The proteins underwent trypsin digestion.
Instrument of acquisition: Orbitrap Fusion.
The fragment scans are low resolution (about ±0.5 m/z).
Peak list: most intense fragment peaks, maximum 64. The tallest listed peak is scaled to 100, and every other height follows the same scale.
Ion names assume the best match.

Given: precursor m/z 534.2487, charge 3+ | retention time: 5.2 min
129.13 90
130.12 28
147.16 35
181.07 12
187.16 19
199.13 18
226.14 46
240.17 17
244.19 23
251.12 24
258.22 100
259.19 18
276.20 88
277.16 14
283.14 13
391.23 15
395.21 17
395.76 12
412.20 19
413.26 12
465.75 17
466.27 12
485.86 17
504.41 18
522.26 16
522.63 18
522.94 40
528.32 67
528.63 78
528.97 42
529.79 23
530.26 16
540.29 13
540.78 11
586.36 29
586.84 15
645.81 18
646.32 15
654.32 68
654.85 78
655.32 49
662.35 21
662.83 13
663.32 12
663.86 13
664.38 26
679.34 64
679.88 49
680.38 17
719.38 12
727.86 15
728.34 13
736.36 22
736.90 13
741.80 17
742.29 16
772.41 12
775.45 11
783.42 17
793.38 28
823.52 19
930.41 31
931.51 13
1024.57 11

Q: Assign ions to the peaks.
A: 258.22: y2-H2O+, 129.13: y1-H2O+, 276.20: y2+, 528.63: precursor-H2O+++, 679.34: y11++, 226.14: b2-H2O+, 147.16: y1+, 930.41: y7+, 586.36: y9++, 793.38: y6+, 664.38: y5+, 244.19: b2+, 736.36: y12++, 412.20: b4-H2O+, 504.41: y4+, 465.75: y7++, 391.23: y3+, 646.32: y5-H2O+, 540.29: b9-H2O++, 283.14: b3-H2O+, 931.51: y7+ isotope, 395.76: b7-H2O++

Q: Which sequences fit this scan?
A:
* ENGEIKHEC(cam)LDEK, very high, 99%